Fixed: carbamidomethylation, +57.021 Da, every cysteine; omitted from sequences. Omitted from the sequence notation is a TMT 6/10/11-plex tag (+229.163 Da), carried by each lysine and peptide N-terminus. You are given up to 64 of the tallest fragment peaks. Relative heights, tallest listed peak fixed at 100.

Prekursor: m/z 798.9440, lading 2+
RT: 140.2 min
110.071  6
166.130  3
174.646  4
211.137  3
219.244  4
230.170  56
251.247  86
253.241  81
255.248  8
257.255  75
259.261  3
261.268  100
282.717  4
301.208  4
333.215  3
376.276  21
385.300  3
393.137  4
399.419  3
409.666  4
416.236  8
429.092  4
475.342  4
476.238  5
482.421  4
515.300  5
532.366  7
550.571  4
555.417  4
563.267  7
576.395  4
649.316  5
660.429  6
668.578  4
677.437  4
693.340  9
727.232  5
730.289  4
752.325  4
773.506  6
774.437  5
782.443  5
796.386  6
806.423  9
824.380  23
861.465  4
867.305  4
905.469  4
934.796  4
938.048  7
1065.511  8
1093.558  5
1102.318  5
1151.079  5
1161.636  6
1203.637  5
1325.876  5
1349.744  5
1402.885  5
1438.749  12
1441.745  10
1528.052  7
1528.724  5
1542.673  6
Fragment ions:
y1 376.276
y2 475.342
y3 532.366
y4 660.429
y5 773.506
b2 476.238
b3 563.267
b5 824.380
b7 1065.511
a1 333.215
a5 796.386
cleaved tag 230.170
Candidate sequences:
1. MDSNFLQGVK [0.90]
Modified residues: only the fixed ones | Chemical formula: C65[13C]8H119N15[15N]2O20S | Precursor mass error: -0.8 ppm | Share of listed intensity explained: 21% | Bonds covered: 7 of 9 | Observed mass: 1595.873 Da
Likely also present: ADYNLLTTVK (2+, m/z 798.47): b2 416.236, y3 576.395, y4 677.437, b4 693.340, b5 806.423

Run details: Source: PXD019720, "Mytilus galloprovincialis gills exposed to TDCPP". Taxon: Mytilus galloprovincialis. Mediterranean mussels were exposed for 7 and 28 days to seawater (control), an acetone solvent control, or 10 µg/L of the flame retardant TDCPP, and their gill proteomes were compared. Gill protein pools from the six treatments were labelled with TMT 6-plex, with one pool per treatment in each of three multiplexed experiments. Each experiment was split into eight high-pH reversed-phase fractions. Sample details: run type: fraction series; material: gills; mixed conditions: control, solvent control (acetone) and TDCPP 10 µg/L at 7 and 28 days; extract: high pH reversed-phase peptide fraction; fraction: fraction 6. Digested with trypsin. The instrument used was LTQ Orbitrap Elite.